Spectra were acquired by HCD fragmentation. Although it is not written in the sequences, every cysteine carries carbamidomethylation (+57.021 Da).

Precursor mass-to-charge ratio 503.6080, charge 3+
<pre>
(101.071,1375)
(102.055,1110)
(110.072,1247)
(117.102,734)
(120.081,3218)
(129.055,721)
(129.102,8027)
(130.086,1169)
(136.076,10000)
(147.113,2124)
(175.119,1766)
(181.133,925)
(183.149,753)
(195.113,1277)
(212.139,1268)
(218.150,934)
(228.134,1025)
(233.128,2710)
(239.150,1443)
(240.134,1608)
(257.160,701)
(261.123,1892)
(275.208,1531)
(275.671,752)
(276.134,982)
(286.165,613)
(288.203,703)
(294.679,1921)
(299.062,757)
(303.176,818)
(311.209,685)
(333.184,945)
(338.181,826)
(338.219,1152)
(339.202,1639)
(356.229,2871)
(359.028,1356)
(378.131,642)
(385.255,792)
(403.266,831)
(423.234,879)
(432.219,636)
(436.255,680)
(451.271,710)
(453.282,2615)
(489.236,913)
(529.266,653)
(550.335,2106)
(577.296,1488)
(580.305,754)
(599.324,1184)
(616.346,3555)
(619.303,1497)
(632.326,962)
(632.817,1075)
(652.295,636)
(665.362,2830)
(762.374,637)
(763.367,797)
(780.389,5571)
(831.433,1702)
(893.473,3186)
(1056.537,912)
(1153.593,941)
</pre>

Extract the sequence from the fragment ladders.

Given a precursor m/z of 503.6080 and a charge of 3+, the neutral mass equals 1507.802 Da.

The y-ion series, read from the C-terminus, with a start of 19.018 (water plus a proton):
y1 147.113: +128.095 = K
y2 275.208: +128.095 = K
y3 403.266: +128.058 = Q
y4 550.335: +147.069 = F
y5 665.362: +115.027 = D
y6 780.389: +115.027 = D
y7 893.473: +113.084 = L/I
y8 1056.537: +163.064 = Y
y9 1153.593: +97.056 = P
Beyond the last y ion, up to the whole peptide (MH+): 355.22 = a gap that this step does not resolve

b ladder (N-terminus first), start = proton (1.007):
b 356.229: +355.222 = a gap that this step does not resolve
b 453.282: +97.053 = P
b 616.346: +163.064 = Y

The steps fix {355.222}PYLDDFQKK, where a mass stands for residues that they leave open. L = Leu or Ile.

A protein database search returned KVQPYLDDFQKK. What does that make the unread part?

- KVQ: calculated 355.222, observed 355.222
Whole peptide: calculated 1507.803 Da, measured 1507.802.

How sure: 0.85
Other contenders: KQVPYLDDFQKK (confidence 0.15)
Peak annotations (best match):
mz,ion
101.071,imm. Q
120.081,imm. F
129.102,y(1)-H2O
130.086,y(1)-NH3
136.076,imm. Y
147.113,y(1)
228.134,internal VQ
233.128,internal PY-CO
257.160,internal QK
261.123,internal PY
275.208,y(2)
275.671,y(4)²⁺
276.134,internal FQ
333.184,y(5)²⁺
338.219,b(3)-H2O
339.202,b(3)-NH3
356.229,b(3)
378.131,internal DDF
385.255,y(3)-H2O
403.266,y(3)
436.255,b(4)-NH3
453.282,b(4)
489.236,internal PYLD
550.335,y(4)
577.296,y(9)²⁺
599.324,b(5)-NH3
616.346,b(5)
632.326,y(10)-H2O²⁺
632.817,y(10)-NH3²⁺
665.362,y(5)
762.374,y(6)-H2O
763.367,y(6)-NH3
780.389,y(6)
893.473,y(7)
1056.537,y(8)
1153.593,y(9)